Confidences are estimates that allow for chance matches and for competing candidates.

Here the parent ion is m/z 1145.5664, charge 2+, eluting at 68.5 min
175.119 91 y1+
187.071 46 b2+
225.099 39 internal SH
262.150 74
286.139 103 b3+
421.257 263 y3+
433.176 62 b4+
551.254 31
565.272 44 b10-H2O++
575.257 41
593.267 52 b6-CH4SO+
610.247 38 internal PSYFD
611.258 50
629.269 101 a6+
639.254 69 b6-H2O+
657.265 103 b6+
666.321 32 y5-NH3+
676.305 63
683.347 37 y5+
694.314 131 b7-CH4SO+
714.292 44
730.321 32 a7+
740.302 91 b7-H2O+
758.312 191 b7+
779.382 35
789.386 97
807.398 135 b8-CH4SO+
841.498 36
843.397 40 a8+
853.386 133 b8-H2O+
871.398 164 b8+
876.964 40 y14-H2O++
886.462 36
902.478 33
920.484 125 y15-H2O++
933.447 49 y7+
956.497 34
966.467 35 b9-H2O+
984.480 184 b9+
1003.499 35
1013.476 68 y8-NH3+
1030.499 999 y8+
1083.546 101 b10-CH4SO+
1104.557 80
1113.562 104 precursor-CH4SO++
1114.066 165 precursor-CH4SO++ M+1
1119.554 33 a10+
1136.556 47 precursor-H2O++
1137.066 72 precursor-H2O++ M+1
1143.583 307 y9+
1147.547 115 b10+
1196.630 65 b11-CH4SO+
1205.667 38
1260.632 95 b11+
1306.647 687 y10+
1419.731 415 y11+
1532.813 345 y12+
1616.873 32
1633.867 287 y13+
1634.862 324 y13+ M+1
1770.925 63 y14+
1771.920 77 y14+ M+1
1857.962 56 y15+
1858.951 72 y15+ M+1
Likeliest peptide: DAVM[Oxidation]SHTLIYIPSYFDFVR
Confidence in the match: secure, 99%
Formula: C107H156N24O30S; Precursor error: +1.9 ppm; Bonds covered: 14 of 18; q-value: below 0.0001; Protein match: U3 small nucleolar RNA-associated protein 25 homolog (UTP25, Q68CQ4); Protein positions: 608-626; Stretches of unproven order: D1-A2, S13-Y14, F15-D16, F17-V18

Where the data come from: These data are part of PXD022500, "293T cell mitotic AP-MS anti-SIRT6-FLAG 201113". Source species: Homo sapiens. Experimental condition: strain: HEK293T; material: cells; treatment: paclitaxel (mitotic arrest); time: mitosis; medium: DMEM with 10% fetal bovine serum; extract: anti-FLAG immunoprecipitation, in-gel digest. Digestion: trypsin. MS instrument: Q Exactive HF | fragmentation: HCD.